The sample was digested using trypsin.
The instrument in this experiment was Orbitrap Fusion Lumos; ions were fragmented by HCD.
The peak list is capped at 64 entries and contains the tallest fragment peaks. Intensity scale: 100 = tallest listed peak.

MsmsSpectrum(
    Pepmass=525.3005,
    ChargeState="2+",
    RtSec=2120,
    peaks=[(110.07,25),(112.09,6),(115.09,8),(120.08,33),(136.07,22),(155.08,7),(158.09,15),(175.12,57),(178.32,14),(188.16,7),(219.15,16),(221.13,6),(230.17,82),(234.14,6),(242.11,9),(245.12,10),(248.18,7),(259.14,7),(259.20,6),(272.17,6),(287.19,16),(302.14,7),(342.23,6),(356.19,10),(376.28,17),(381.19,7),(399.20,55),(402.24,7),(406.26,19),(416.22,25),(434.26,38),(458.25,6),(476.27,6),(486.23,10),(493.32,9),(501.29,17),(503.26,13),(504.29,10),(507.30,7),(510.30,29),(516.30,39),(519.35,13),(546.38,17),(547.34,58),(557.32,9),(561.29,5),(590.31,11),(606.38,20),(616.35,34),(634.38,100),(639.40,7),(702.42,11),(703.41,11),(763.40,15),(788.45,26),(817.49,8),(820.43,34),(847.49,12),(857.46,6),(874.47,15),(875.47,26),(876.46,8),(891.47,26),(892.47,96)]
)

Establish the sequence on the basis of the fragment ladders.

The neutral mass of the precursor (m/z 525.3005, 2+) is 1048.586 Da.

y ions read from the C-terminal end; the starting point is water plus a proton (19.018):
y1 175.12: +156.10 = R
y 416.22: +241.10 = an unassigned stretch
y 503.26: +87.04 = S
y 763.40: +260.14 = perhaps F + L/I (order unknown)
From the final y ion to the full peptide (MH+): 286.19 = G with the terminal +229.16

b series from the N-terminal end, starting value H+ (1.007):
b1 287.19: +286.18 = G with the terminal +229.16
b2 434.26: +147.07 = F
b3 547.34: +113.08 = L/I
b4 634.38: +87.04 = S
b6 788.45: +154.07 = perhaps G + P (order unknown)
Last b ion to whole peptide (MH+, less water): 243.13 = perhaps R + S (order unknown)

Given the precursor mass, the b ion at 788.45 and the y ion at 175.12 break bonds that are 87.03 apart: S

That gives [TMT6plex]-GFLS{154.07}SR; these steps do not settle the rest. Each L may be isoleucine.

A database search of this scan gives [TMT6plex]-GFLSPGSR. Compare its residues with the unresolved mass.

The gap of 154.07 is PG, calculated 154.074.
Calculated mass 1048.587 Da; observed 1048.586 Da.

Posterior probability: 99%
Fragment annotation: y1 (175.12); y4 (416.22); y5 (503.26); y7 (763.40); b1 (287.19); b2 (434.26); b3 (547.34); b4 (634.38); b6 (788.45); y1-NH3 (158.09); y2-NH3 (245.12); y3-NH3 (302.14); y4-NH3 (399.20); y5-NH3 (486.23); a1 (259.20); a2 (406.26); a3 (519.35); a4 (606.38); precursor-H2O 2+ (516.30); int PG (155.08); int SPG (242.11); R-NH3 immonium (112.09); F immonium (120.08); intact tag (230.17)